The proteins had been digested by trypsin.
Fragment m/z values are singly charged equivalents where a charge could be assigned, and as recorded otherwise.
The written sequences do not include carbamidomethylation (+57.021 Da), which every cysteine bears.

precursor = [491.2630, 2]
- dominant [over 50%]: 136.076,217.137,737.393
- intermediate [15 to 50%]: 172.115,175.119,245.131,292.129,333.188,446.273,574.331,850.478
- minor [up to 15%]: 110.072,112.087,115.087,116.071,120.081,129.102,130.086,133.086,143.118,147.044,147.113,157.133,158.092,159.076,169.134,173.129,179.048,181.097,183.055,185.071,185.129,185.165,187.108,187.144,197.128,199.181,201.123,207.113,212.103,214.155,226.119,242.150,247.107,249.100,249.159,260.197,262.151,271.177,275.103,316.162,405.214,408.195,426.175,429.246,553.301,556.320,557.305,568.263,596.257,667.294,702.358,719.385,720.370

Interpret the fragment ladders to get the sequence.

Precursor: m/z 491.2630; charge: 2+; neutral mass: 980.511 Da.

Starting from water plus a proton (19.018), the y series reads from the C-terminus:
y1 175.119: +156.101 = R
y2 262.151: +87.032 = S
y3 333.188: +71.037 = A
y4 446.273: +113.085 = L/I
y5 574.331: +128.058 = Q
y6 737.393: +163.062 = Y
y7 850.478: +113.085 = L/I
MH+ - last y ion: 131.04 = M

We read the b series from the N-terminus, starting from a proton (1.007):
b2 245.131: +244.124 = a mass that would fit F + P, or L/I + M
b3 408.195: +163.064 = Y
b ion 720.370: +312.175 = a gap that this step does not resolve
Last b ion to MH+ minus water: 243.14 = a mass that would fit D + K, or R + S

MLYQIASR matches; calculated mass 980.511 Da. The ladders do not distinguish L from I.

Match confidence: 99%
Fragment assignments:
- immonium R-NH3, 112.087
- immonium Y, 136.076
- internal IA-CO, 157.133
- y1-NH3, 158.092
- internal AS, 159.076
- y1, 175.119
- internal IA, 185.129
- internal QI-CO, 214.155
- a2, 217.137
- internal QI, 242.150
- b2, 245.131
- y2, 262.151
- internal YQ, 292.129
- y3-NH3, 316.162
- y3, 333.188
- internal LYQ, 405.214
- b3, 408.195
- y4-NH3, 429.246
- y4, 446.273
- y5-H2O, 556.320
- y5-NH3, 557.305
- y5, 574.331
- b6-H2O, 702.358
- y6-H2O, 719.385
- b6, 720.370
- y6, 737.393
- y7, 850.478